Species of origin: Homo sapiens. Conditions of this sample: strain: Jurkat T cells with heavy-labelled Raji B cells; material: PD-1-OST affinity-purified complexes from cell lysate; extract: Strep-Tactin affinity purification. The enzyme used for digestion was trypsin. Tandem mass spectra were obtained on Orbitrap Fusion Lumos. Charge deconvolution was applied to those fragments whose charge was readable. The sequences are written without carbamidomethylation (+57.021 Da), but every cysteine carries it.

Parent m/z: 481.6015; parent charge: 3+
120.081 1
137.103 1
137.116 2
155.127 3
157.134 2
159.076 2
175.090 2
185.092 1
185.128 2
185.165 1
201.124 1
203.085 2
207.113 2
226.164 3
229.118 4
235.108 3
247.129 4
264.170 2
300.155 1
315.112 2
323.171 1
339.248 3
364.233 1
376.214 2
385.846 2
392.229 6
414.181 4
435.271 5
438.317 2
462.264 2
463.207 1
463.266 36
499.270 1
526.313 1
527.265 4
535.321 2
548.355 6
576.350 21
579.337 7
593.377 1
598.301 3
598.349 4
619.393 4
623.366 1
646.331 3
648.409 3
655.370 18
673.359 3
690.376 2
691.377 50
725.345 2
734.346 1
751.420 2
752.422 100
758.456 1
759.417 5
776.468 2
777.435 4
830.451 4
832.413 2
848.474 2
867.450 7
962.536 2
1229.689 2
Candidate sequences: {"R[Label:13C(6)15N(4)]PGAALDPGCVLAK[Label:13C(6)15N(2)]": 0.99}
Modifications: a heavy SILAC label on R1 and a heavy SILAC label on K14
Chemical formula: C49[13C]12H105N13[15N]6O18S
Theoretical neutral mass: 1441.7830 Da
Error: -0.3 ppm
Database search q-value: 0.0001
Protein: Acetyl-CoA carboxylase 1 (ACACA, Q13085)
Taxon: Homo sapiens
Precursor neutral mass: 1441.783 Da
Residues the ladder does not order: R1-P2, G3-A4
Fragment assignments:
120.081 1 ?
137.103 1 ?
137.116 2 y1-H2O
155.127 3 y1
157.134 2 int AL-CO
159.076 2 ?
175.090 2 ?
185.092 1 ?
185.128 2 int AL
185.165 1 ?
201.124 1 int LD-CO
203.085 2 ?
207.113 2 ?
226.164 3 y2
229.118 4 int LD
235.108 3 ?
247.129 4 ?
264.170 2 b2
300.155 1 int ALD
315.112 2 int PGC
323.171 1 ?
339.248 3 y3
364.233 1 a4
376.214 2 ?
385.846 2 ?
392.229 6 b4
414.181 4 int PGCV
435.271 5 a5
438.317 2 y4
462.264 2 ?
463.207 1 ?
463.266 36 b5
499.270 1 ?
526.313 1 ?
527.265 4 int PGCVL
535.321 2 ?
548.355 6 a6
576.350 21 b6
579.337 7 ?
593.377 1 ?
598.301 3 int PGCVLA
598.349 4 y5
619.393 4 ?
623.366 1 ?
646.331 3 ?
648.409 3 ?
655.370 18 y6
673.359 3 ?
690.376 2 ?
691.377 50 b7
725.345 2 ?
734.346 1 ?
751.420 2 ?
752.422 100 y7
758.456 1 ?
759.417 5 ?
776.468 2 ?
777.435 4 ?
830.451 4 ?
832.413 2 ?
848.474 2 ?
867.450 7 y8
962.536 2 ?
1229.689 2 ?